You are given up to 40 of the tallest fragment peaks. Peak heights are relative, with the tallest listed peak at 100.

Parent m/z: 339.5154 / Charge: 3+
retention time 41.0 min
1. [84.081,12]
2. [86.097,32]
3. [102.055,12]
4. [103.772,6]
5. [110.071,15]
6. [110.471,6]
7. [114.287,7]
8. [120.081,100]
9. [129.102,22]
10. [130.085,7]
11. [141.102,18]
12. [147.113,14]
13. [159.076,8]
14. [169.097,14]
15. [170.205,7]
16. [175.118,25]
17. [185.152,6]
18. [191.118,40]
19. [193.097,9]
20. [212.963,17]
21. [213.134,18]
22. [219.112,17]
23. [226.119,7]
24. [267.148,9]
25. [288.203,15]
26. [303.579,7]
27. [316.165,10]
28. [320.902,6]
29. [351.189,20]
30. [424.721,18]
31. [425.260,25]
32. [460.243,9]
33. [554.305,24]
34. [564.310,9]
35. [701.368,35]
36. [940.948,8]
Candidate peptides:
  PAFFEHLR, probability 0.99
Precursor mass error: +0.4 ppm
Cleavages seen: 7 of 7
Measured neutral mass: 1015.524 Da
Peptide ends: one end was not made by the enzyme
Order taken from the database: none
Fragment ions: 86.097 = imm L/I; 102.055 = imm E; 110.071 = imm H; 120.081 = imm F; 141.102 = a2; 169.097 = b2; 175.118 = y1; 191.118 = AF-CO internal; 213.134 = y3++; 219.112 = AF internal; 288.203 = y2; 316.165 = b3; 351.189 = y5++; 424.721 = y6++; 425.260 = y3; 460.243 = y7++; 554.305 = y4; 701.368 = y5

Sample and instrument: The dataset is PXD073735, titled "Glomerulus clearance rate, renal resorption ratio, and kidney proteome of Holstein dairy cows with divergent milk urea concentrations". The origin of the sample is Bos taurus. Conditions of this sample: strain: German Holstein; material: kidney cortex and medulla; medium: total mixed ration, 15% crude protein. Proteolytic enzyme: trypsin. Tandem mass spectra were obtained on Q Exactive HF.